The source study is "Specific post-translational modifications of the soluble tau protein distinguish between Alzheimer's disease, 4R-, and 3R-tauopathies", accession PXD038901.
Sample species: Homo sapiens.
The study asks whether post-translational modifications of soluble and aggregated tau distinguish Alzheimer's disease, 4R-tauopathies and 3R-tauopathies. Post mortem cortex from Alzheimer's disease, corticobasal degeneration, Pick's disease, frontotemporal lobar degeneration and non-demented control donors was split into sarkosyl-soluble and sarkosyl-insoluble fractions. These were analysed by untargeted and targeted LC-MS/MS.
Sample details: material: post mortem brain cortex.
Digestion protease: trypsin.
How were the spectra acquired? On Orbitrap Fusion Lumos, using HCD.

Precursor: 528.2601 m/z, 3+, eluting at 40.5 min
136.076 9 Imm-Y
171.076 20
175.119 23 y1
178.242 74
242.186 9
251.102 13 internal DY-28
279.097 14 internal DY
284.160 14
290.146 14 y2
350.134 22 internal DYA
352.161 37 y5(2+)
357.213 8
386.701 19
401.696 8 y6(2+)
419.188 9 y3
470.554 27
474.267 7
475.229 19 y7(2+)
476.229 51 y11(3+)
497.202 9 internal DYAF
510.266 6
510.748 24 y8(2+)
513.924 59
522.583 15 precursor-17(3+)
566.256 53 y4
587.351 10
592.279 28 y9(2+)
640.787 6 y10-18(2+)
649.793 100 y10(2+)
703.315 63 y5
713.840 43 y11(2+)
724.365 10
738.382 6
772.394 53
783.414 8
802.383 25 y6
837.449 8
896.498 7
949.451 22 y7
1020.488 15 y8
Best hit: [Carbamyl]-LKDYAFVHFEDR
Confidence: more likely than not
Other candidates: LK[Carbamyl]DYAFVHFEDR, less likely
Protein: Heterogeneous nuclear ribonucleoprotein R (HNRNPR, O43390)
Location: 373-384
Species: Homo sapiens
Neutral mass: 1581.758 Da